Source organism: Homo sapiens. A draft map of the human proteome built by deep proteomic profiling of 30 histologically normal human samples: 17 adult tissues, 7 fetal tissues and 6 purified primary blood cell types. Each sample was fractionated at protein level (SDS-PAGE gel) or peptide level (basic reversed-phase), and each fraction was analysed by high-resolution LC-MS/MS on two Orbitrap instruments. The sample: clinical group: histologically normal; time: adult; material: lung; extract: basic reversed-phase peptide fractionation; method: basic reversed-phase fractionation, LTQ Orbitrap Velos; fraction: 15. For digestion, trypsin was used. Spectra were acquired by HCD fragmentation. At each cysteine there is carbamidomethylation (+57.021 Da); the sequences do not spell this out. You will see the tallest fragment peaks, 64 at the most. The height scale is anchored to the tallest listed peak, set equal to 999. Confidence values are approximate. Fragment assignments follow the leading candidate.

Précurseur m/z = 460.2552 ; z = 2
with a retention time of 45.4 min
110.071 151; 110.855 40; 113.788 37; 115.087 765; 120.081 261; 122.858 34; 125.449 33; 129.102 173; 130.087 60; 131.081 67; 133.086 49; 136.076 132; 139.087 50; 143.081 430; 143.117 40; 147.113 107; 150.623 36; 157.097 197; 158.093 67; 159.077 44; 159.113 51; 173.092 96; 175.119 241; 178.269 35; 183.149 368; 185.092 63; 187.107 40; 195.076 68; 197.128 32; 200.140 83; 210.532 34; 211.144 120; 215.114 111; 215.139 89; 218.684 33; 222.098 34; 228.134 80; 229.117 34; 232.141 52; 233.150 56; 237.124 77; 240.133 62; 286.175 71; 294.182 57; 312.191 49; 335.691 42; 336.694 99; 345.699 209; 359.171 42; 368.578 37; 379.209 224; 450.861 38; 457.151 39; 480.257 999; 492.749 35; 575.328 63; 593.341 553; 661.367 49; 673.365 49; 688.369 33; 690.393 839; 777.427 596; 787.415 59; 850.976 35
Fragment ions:
ion	m/z
y1	175.119
y2	232.141
y3	379.209
y4	480.257
y5	593.341
y6	690.393
y6++	345.699
y7	777.427
b1	143.081
b6	688.369
y1-NH3	158.093
y2-NH3	215.114
y5-H2O	575.328
y6-NH3	673.365
y6-H2O++	336.694
a1	115.087
int(SP-CO)	157.097
int(PL-CO)	183.149
int(SP)	185.092
int(LT-H2O)	197.128
int(PL)	211.144
int(LT)	215.139
int(PLT-H2O)	294.182
int(PLT)	312.191
imm F	120.081
Best hit: (+43.01)-VSPLTFGR [firm]
Modifications: carbamylation on the N-terminus; Precursor error: +3.8 ppm; Intensity explained: 74%; Bond coverage: 7 of 7; Organism: Homo sapiens; Precursor neutral mass: 918.496 Da; Residues whose order the peaks leave open: none